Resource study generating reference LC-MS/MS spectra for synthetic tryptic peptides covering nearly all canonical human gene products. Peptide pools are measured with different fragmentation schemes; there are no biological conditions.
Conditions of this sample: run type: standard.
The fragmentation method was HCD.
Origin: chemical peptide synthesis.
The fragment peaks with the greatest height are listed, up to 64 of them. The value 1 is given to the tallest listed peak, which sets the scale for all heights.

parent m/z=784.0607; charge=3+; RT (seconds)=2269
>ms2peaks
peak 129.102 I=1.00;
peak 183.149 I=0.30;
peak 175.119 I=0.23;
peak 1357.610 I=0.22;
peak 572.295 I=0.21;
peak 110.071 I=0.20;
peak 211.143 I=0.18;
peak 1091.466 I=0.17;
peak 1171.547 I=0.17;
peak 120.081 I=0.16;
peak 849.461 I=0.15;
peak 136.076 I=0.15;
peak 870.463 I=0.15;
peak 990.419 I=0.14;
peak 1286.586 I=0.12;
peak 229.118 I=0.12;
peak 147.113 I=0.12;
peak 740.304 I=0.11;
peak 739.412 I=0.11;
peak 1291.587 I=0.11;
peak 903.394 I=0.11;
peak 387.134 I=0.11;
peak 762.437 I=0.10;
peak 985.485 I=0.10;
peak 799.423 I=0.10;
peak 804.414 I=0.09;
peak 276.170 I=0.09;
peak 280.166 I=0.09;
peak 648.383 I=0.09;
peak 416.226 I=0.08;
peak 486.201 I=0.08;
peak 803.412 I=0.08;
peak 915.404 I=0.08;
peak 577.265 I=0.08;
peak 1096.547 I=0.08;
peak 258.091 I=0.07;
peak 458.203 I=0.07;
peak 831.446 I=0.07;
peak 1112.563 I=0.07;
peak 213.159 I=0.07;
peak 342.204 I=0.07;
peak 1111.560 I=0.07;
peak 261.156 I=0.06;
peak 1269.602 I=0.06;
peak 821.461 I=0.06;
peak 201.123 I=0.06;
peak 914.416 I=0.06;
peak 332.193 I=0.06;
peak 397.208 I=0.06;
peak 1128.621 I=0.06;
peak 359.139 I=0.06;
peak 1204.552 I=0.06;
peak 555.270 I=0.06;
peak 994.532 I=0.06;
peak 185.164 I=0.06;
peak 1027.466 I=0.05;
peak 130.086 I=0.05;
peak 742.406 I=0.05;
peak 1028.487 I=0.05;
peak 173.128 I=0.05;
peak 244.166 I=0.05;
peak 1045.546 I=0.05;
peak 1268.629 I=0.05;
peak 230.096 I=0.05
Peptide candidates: {"RTPPPVNSPISITSYYSAEDR": "99%"}
Mods: none; Molecular formula: C103H160N28O35; Calculated monoisotopic mass: 2349.1601 Da; Precursor mass error: +0.1 ppm; Intensity explained: 23%; Precursor neutral mass: 2349.160 Da; Order not shown by the fragments: R1-V6, P9-I10, S17-D20
Peaks accounted for:
175.119: y1
577.265: y5
903.394: y7
990.419: y8
1091.466: y9
1204.552: y10
1291.587: y11
648.383: b6
762.437: b7
849.461: b8
831.446: b8-H2O
416.226: b8-H2O++
1128.621: b11-H2O
821.461: a8
136.076: immonium Y